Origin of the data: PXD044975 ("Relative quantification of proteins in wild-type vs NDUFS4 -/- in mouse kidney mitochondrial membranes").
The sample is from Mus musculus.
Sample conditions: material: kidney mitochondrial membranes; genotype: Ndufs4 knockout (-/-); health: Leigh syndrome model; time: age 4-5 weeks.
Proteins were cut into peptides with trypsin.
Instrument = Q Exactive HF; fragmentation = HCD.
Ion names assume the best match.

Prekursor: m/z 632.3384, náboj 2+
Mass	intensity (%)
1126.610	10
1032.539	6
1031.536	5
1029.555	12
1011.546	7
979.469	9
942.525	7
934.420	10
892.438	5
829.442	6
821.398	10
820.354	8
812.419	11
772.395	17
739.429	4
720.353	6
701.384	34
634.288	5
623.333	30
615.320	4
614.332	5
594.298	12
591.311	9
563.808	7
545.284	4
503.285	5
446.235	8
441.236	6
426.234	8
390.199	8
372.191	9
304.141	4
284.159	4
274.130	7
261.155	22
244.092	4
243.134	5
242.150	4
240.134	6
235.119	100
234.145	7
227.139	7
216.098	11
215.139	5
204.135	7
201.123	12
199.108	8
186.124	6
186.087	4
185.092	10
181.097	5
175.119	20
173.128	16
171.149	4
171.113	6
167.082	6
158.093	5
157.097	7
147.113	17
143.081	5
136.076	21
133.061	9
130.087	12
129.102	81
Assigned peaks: y1-H2O 129.102, y1-NH3 130.087, y1 147.113, internal PS-CO 157.097, internal PS-H2O 167.082, internal PT-CO 171.113, internal SI-CO 173.128, internal PT-H2O 181.097, internal PS 185.092, y2-H2O 186.124, internal PT 199.108, internal SI 201.123, y2 204.135, internal TL 215.139, b2 235.119, internal IQ 242.150, internal LE 243.134, internal EGG 244.092, y3 261.155, b3-H2O 304.141, y4-H2O 372.191, y4 390.199, internal PSIQ 426.234, internal PTLE 441.236, y5 503.285, b5-H2O 545.284, y11++ 563.808, precursor-H2O++ 623.333, y7 701.384, y8-NH3 812.419, y8 829.442, y9 942.525, y10-H2O 1011.546, y10 1029.555, y11 1126.610
Proposed peptide: HPSIQPTLEGGK
P(correct): 99%
Explained intensity: 68%
Protein match: Electron transfer flavoprotein-ubiquinone oxidoreductase, mitochondrial (Etfdh, Q921G7)
Position in protein: 345-356